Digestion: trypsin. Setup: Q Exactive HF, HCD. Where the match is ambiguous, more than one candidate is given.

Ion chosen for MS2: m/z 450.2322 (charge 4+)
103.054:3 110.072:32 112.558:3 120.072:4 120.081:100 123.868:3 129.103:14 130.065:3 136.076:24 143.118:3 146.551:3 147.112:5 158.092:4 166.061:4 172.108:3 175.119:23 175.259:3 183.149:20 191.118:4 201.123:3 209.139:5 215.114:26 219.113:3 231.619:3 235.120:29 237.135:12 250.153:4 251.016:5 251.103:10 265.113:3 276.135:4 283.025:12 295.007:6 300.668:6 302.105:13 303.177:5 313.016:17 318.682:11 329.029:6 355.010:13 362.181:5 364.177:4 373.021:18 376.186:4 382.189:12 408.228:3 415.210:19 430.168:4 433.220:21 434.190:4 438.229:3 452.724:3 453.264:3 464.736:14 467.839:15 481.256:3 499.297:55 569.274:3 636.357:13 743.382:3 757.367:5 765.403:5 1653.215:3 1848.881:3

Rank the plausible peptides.
FPHVFEIYEHPVQR
Confidence: almost certain, 99%

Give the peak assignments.
ion	m/z
y1 +R	175.119
y2 +Q	303.177
y4 +PV	499.297
y4^2	250.153
y5 +H	636.357
y5^2	318.682
y6 +E	765.403
y7^2 +Y	464.736
b3 +FPH	382.189
b4 +V	481.256
b6 +FE	757.367
y1-NH3	158.092
b3-H2O	364.177
a4	453.264
HV-CO internal	209.139
PH internal	235.120
HV internal	237.135
VFE internal	376.186
imm(H)	110.072
imm(F)	120.081
imm(Y)	136.076

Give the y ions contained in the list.
y1, y2, y4, y5, y6 and y7.